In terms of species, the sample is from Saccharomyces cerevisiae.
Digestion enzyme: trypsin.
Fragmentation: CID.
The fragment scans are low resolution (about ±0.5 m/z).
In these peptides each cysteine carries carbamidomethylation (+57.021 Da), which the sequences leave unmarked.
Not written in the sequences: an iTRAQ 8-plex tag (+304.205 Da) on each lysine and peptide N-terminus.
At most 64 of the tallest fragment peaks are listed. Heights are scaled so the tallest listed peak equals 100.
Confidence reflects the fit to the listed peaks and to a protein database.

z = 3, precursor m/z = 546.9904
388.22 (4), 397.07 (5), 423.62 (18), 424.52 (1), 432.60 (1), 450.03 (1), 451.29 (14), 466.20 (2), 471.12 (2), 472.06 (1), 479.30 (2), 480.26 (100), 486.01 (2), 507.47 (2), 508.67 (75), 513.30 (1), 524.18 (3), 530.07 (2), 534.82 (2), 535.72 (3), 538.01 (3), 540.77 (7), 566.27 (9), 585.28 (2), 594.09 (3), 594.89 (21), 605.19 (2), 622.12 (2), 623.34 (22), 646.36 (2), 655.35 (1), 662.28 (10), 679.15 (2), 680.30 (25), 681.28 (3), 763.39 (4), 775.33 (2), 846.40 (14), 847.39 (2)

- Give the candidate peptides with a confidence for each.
  DIIEAIGDGK [near certain, 99%]

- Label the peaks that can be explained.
  480.26 b6^2+; 508.67 b7^2+; 680.30 y4; 623.34 y3; 594.89 b9^2+; 423.62 b5^2+ or y6-H2O^2+; 451.29 y1; 846.40 b5; 662.28 y4-H2O; 566.27 b8^2+; 681.28 y4 M+1; 646.36 b3; 847.39 b5 M+1

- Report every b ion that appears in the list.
  b3, b5, b6, b7, b8 and b9.

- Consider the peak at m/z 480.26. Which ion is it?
  m/z 480.26, ion b6^2+, the first 6 residues (DIIEAI), charge 2+.

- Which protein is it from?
  Transcription initiation factor IIF subunit alpha (TFG1, P41895), residues 682 to 691.

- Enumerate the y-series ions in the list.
  y1, y3 and y4.